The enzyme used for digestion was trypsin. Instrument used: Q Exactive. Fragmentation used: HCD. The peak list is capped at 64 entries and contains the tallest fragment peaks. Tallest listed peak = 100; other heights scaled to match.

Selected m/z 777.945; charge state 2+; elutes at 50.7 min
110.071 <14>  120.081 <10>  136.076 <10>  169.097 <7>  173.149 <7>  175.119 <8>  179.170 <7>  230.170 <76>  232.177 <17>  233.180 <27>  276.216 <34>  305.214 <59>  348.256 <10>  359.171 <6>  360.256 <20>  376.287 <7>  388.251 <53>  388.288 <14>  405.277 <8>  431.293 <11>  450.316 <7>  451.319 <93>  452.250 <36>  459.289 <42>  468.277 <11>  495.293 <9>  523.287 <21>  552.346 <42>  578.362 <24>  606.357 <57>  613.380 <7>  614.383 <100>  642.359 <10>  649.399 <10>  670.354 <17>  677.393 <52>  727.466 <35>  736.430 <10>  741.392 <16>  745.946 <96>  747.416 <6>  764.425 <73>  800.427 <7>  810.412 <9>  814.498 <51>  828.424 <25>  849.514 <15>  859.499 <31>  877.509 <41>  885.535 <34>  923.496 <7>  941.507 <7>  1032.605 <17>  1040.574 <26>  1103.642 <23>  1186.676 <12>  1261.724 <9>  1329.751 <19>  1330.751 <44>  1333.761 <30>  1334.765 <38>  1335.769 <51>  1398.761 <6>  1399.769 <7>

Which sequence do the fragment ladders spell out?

Given a precursor m/z of 777.945 and a charge of 2+, the neutral mass equals 1553.875 Da.

Start at 19.018 (water plus a proton) and follow the y series from the C-terminus:
y1 451.319: +432.301 = K(+304.21)
y2 614.383: +163.064 = Y
y3 727.466: +113.083 = L/I
y4 814.498: +87.032 = S
y5 885.535: +71.037 = A
y6 1032.605: +147.070 = F
y7 1103.642: +71.037 = A
Gap from the last y ion to MH+: 451.24 = M(+15.99) with the terminal +304.21

b series read N-terminus first; origin at a proton (1.007):
b1 452.250: +451.243 = M(+15.99) with the terminal +304.21
b2 523.287: +71.037 = A
b3 670.354: +147.067 = F
b4 741.392: +71.038 = A
b5 828.424: +87.032 = S
b6 941.507: +113.083 = L/I
From the last b ion up to MH+ less water: 595.37 = perhaps K(+304.21) + Y (order unknown)

Spectrum assigned to (tmtpro)-M(ox)AFASIYK(tmtpro) (calc. 1553.877 Da). Caveat: nothing in these steps tells L from I.

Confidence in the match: high
Fragment matches:
y1	451.319
y2	614.383
y3	727.466
y4	814.498
y5	885.535
y6	1032.605
y7	1103.642
b1	452.250
b2	523.287
b3	670.354
b4	741.392
b5	828.424
b6	941.507
b2-CH4SO	459.289
b3-CH4SO	606.357
b4-CH4SO	677.393
b5-CH4SO	764.425
b5-H2O	810.412
b6-CH4SO	877.509
b6-H2O	923.496
b7-CH4SO	1040.574
a2	495.293
a3	642.359
a5	800.427
precursor-CH4SO++	745.946
Imm-F	120.081
Imm-Y	136.076
tag ion	305.214